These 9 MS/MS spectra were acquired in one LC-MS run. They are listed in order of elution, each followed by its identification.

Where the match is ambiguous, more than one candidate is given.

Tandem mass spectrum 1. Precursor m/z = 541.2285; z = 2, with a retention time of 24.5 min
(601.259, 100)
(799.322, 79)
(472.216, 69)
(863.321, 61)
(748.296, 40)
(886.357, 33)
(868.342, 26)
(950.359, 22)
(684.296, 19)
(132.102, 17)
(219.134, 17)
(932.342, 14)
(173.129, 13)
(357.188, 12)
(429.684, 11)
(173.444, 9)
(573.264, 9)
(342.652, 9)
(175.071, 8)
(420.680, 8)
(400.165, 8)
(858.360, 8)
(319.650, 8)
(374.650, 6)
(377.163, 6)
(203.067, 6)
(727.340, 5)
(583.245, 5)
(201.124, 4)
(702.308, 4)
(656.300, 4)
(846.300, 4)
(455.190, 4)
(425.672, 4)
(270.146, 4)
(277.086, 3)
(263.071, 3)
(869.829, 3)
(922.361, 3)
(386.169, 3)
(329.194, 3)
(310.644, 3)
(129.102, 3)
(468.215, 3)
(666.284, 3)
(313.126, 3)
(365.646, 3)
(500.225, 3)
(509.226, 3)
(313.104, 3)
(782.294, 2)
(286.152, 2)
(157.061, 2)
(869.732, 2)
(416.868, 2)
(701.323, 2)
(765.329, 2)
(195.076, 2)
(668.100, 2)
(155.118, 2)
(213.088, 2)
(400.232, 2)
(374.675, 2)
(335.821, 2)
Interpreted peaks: 132.10 -> y1; 175.07 -> internal DS-CO; 201.12 -> y2-H2O; 203.07 -> internal DS; 219.13 -> y2; 263.07 -> internal M(ox)D; 277.09 -> internal EM(ox); 286.15 -> b2; 329.19 -> a3; 357.19 -> b3; 365.65 -> b6-H2O 2+; 374.65 -> b6 2+; 455.19 -> b4-NH3; 472.22 -> b4; 509.23 -> prec-CH4SO 2+; 573.26 -> a5; 583.25 -> b5-H2O; 601.26 -> b5; 684.30 -> b6-CH4SO; 748.30 -> b6; 799.32 -> b7-CH4SO; 846.30 -> b7-NH3; 863.32 -> b7; 886.36 -> b8-CH4SO; 922.36 -> a8; 932.34 -> b8-H2O; 950.36 -> b8
Peptide: READEM(ox)DSI [0.99]

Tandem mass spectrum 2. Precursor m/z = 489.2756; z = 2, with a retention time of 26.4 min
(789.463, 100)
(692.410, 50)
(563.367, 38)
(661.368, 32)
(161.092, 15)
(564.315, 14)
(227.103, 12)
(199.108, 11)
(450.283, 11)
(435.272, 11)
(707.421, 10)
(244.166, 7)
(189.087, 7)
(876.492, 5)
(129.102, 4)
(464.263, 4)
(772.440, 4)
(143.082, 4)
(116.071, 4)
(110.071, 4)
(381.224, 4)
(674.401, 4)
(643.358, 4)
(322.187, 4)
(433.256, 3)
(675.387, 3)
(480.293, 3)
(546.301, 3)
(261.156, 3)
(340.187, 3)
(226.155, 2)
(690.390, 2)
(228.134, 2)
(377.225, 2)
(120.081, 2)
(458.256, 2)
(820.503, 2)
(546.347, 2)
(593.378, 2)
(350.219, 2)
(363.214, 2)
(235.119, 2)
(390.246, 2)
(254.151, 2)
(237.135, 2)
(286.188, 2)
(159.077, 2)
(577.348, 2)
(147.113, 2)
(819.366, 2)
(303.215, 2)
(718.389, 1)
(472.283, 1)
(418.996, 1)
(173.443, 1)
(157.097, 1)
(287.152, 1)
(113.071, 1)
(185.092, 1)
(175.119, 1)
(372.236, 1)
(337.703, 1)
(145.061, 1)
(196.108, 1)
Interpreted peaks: 120.08 -> F immonium; 129.10 -> y1-H2O; 147.11 -> y1; 157.10 -> internal SP-CO; 161.09 -> a2; 185.09 -> internal SP; 189.09 -> b2; 199.11 -> internal PE-CO; 227.10 -> internal PE; 286.19 -> y2-NH3; 303.22 -> y2; 337.70 -> y5-H2O 2+; 340.19 -> internal PEI; 433.26 -> y3-NH3; 450.28 -> y3; 546.30 -> internal EIFR; 563.37 -> y4; 643.36 -> internal PEIFR; 674.40 -> y5-H2O; 675.39 -> y5-NH3; 692.41 -> y5; 772.44 -> y6-NH3; 789.46 -> y6; 876.49 -> y7
Peptide: TSPEIFRK [0.99]
Probably co-isolated: GTINIVHPK (2+, m/z 489.79): 159.08 -> b2; 244.17 -> y2; 381.22 -> y3; 480.29 -> y4; 593.38 -> y5; 707.42 -> y6; 820.50 -> y7

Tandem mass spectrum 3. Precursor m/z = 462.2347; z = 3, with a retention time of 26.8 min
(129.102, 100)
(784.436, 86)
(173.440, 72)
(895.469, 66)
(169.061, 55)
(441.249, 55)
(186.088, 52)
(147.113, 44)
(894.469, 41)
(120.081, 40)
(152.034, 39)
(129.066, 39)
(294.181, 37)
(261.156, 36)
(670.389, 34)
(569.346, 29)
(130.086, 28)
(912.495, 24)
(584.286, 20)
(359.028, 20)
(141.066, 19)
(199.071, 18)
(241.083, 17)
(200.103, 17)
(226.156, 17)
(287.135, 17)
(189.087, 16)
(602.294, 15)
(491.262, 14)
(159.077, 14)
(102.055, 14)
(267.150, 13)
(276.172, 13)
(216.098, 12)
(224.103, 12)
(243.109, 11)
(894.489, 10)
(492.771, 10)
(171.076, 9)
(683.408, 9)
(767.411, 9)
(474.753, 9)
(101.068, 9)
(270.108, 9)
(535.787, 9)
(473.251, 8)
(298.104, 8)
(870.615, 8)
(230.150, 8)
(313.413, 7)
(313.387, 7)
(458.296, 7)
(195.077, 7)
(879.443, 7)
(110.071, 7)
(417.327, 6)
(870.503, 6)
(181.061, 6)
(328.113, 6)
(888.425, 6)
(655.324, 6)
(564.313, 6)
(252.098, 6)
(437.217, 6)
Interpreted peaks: 102.06 -> E immonium; 120.08 -> F immonium; 129.10 -> y1-H2O; 130.09 -> y1-NH3; 141.07 -> internal SA-H2O; 147.11 -> y1; 159.08 -> internal SA; 169.06 -> b2-NH3; 186.09 -> b2; 200.10 -> internal AQ; 216.10 -> internal NT; 230.15 -> internal TK; 243.11 -> internal QN; 276.17 -> y2-H2O; 287.14 -> a3; 294.18 -> y2; 298.10 -> b3-NH3; 441.25 -> y3; 491.26 -> internal NTKF; 535.79 -> y9 2+; 569.35 -> y4; 670.39 -> y5; 767.41 -> y6-NH3; 784.44 -> y6; 894.49 -> y7-H2O; 895.47 -> y7-NH3; 912.50 -> y7
Peptide: GQESAQNTKFFK [0.99]

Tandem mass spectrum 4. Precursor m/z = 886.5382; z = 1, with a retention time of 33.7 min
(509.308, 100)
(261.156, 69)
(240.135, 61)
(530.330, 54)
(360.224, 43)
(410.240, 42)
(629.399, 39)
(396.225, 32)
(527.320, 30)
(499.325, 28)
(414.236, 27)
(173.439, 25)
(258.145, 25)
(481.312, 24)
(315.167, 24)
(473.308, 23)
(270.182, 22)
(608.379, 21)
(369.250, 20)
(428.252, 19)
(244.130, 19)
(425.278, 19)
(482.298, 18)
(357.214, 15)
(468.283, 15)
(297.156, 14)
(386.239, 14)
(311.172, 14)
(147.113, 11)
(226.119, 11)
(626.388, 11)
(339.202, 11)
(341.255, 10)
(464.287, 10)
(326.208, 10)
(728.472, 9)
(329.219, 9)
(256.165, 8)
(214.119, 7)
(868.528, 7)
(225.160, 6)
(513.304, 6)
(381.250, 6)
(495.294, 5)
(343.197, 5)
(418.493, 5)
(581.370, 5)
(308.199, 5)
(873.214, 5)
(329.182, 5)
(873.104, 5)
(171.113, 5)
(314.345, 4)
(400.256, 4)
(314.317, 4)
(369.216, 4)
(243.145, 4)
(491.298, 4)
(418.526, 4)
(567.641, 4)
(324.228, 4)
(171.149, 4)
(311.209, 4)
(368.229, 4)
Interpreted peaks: 147.11 -> y1; 171.11 -> internal GL; 214.12 -> internal VN; 243.15 -> y2-H2O; 256.17 -> internal VVG; 258.15 -> b3; 261.16 -> y2; 270.18 -> internal VGL; 329.22 -> a4; 339.20 -> b4-H2O; 357.21 -> b4; 360.22 -> y3; 369.25 -> internal VVGL; 386.24 -> a5; 396.23 -> b5-H2O; 414.24 -> b5; 473.31 -> y4; 499.33 -> a6; 509.31 -> b6-H2O; 513.30 -> y5-NH3; 527.32 -> b6; 530.33 -> y5; 608.38 -> b7-H2O; 626.39 -> b7; 629.40 -> y6; 728.47 -> y7; 868.53 -> prec-H2O
Peptide: GTVVGLVNK [0.99]

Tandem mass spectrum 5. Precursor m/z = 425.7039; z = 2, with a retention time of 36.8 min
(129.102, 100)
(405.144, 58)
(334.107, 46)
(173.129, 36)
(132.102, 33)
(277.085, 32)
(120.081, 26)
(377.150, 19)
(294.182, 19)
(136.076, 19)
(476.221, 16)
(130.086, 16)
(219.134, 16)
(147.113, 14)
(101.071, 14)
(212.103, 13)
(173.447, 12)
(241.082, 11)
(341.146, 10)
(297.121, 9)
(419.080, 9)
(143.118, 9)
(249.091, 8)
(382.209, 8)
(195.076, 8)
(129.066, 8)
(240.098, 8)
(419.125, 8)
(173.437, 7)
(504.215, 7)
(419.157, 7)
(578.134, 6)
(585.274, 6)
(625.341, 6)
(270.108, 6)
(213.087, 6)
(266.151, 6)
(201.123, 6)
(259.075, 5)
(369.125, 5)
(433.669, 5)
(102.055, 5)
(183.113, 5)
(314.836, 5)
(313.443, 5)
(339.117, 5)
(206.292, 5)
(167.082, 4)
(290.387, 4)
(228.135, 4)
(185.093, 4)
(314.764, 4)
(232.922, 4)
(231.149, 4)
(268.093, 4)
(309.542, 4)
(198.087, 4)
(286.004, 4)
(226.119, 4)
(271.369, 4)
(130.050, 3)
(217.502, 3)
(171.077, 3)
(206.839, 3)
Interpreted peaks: 101.07 -> Q immonium; 102.06 -> E immonium; 132.10 -> y1; 201.12 -> y2-H2O; 213.09 -> b2-CH4SO; 219.13 -> y2; 228.14 -> internal GAV; 249.09 -> a2; 259.08 -> b2-H2O; 270.11 -> b3-CH4SO; 277.09 -> b2; 334.11 -> b3; 341.15 -> b4-CH4SO; 377.15 -> a4; 405.14 -> b4; 476.22 -> a5; 504.22 -> b5
Peptide: M(ox)EGAVQSI [0.99]

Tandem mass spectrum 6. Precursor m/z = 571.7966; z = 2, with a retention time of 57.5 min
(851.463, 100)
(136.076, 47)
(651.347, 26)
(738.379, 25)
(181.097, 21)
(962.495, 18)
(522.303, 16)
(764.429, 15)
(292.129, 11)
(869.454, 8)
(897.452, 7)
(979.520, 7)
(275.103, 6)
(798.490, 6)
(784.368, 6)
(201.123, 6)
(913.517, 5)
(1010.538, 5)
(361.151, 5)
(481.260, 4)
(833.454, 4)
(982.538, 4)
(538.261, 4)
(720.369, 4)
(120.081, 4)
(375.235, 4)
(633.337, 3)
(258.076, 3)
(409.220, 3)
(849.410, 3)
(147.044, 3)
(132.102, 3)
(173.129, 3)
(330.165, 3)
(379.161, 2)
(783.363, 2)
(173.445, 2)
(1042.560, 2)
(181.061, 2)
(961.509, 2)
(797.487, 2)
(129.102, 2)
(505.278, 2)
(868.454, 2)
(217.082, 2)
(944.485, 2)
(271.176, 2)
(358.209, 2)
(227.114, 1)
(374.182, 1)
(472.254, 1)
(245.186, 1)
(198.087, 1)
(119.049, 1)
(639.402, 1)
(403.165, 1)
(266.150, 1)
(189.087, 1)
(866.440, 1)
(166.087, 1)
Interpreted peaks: 120.08 -> F immonium; 132.10 -> y1; 136.08 -> Y immonium; 173.13 -> internal SI-CO; 201.12 -> internal SI; 271.18 -> y2-NH3; 275.10 -> b2-NH3; 292.13 -> b2; 330.17 -> internal SIE; 358.21 -> y3-NH3; 361.15 -> b3-H2O; 375.24 -> y3; 379.16 -> b3; 481.26 -> y8-H2O 2+; 505.28 -> y4-NH3; 522.30 -> y4; 633.34 -> y5-H2O; 651.35 -> y5; 764.43 -> y6; 833.45 -> y7-H2O; 851.46 -> y7; 961.51 -> y8-H2O; 962.50 -> y8-NH3; 979.52 -> y8
Peptide: YQSIEFSRL [0.99]

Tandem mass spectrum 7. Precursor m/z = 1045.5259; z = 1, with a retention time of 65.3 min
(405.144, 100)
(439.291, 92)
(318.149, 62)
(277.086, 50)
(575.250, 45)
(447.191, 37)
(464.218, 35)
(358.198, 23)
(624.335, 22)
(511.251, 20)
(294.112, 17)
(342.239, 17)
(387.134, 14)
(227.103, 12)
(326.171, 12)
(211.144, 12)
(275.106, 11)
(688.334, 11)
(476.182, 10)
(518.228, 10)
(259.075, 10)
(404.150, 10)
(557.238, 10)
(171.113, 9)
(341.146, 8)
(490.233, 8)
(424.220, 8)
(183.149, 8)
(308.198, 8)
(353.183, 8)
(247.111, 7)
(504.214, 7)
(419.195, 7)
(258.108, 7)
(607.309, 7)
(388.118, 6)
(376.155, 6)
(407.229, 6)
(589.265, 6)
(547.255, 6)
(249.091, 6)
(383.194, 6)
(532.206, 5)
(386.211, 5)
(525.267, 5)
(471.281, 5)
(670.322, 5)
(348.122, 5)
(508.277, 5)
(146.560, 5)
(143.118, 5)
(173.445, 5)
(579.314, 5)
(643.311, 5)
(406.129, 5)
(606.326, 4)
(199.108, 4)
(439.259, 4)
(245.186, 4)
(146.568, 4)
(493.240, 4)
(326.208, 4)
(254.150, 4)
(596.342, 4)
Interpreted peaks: 143.12 -> a2; 171.11 -> b2; 254.15 -> b3-CH4SO; 318.15 -> b3; 358.20 -> y3; 376.16 -> internal VM(ox)E; 383.19 -> b4-CH4SO; 387.13 -> internal M(ox)EQ-H2O; 405.14 -> internal M(ox)EQ; 419.20 -> a4; 447.19 -> b4; 471.28 -> y4; 504.21 -> internal VM(ox)EQ; 511.25 -> b5-CH4SO; 518.23 -> internal M(ox)EQI; 547.26 -> a5; 557.24 -> b5-H2O; 575.25 -> b5; 624.34 -> b6-CH4SO; 670.32 -> b6-H2O; 688.33 -> b6
Peptide: AVM(ox)EQIPEI [0.99]

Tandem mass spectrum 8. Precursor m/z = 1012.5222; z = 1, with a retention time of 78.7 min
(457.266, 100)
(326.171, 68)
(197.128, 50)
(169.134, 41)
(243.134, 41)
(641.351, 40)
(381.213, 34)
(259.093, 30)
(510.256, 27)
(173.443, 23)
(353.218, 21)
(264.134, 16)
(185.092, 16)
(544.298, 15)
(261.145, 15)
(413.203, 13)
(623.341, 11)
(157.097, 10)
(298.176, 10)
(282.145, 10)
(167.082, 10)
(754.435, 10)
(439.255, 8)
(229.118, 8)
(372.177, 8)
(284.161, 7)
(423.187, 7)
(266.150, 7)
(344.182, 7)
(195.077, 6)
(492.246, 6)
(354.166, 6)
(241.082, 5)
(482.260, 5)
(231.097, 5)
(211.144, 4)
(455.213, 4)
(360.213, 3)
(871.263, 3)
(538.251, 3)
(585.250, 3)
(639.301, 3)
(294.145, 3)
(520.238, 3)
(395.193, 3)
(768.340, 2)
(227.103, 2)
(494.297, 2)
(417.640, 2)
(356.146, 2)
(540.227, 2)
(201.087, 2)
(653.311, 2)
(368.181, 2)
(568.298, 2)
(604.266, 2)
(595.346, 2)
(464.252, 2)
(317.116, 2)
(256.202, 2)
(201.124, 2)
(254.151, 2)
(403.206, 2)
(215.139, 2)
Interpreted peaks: 231.10 -> a2; 243.13 -> y2-H2O; 259.09 -> b2; 261.15 -> y2; 264.13 -> internal PSP-H2O; 266.15 -> internal SPV-H2O; 282.15 -> internal PSP; 284.16 -> internal SPV; 298.18 -> internal LPS; 326.17 -> internal PVE; 344.18 -> a3; 360.21 -> y3; 372.18 -> b3; 381.21 -> internal PSPV; 413.20 -> internal SPVE; 439.26 -> y4-H2O; 457.27 -> y4; 510.26 -> internal PSPVE; 538.25 -> b5-H2O; 544.30 -> y5; 623.34 -> y6-H2O; 641.35 -> y6; 653.31 -> b6; 754.44 -> y7
Peptide: EELPSPVEL [0.99]

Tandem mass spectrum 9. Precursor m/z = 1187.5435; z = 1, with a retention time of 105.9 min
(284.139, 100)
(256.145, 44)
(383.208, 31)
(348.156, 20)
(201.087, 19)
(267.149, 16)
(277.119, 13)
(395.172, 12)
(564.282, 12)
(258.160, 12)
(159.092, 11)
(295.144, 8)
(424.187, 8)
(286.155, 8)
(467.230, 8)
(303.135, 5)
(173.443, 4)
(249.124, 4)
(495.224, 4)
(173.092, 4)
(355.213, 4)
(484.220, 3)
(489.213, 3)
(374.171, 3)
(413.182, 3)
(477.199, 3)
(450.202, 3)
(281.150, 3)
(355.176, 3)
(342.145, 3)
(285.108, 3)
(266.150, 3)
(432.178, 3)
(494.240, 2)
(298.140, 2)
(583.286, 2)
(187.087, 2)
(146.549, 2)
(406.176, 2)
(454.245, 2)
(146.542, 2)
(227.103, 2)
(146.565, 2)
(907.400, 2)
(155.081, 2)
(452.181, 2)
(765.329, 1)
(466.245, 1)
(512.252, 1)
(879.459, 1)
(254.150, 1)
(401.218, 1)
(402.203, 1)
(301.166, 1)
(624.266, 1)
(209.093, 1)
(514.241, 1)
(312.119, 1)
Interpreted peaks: 159.09 -> W immonium; 173.09 -> a2; 201.09 -> b2; 281.15 -> y2; 348.16 -> b3; 467.23 -> y3; 495.22 -> b4; 564.28 -> y4; 624.27 -> b5; 907.40 -> b7
Peptide: AEFFEPWVY [0.99]

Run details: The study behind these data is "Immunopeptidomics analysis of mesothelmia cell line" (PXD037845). This sample is of Homo sapiens origin. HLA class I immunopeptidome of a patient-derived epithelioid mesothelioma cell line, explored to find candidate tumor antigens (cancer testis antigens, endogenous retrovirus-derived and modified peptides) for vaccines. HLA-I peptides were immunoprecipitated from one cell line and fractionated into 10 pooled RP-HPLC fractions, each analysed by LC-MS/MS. No protease digestion was performed before the peptides were measured. Note that the instrument was Orbitrap Fusion.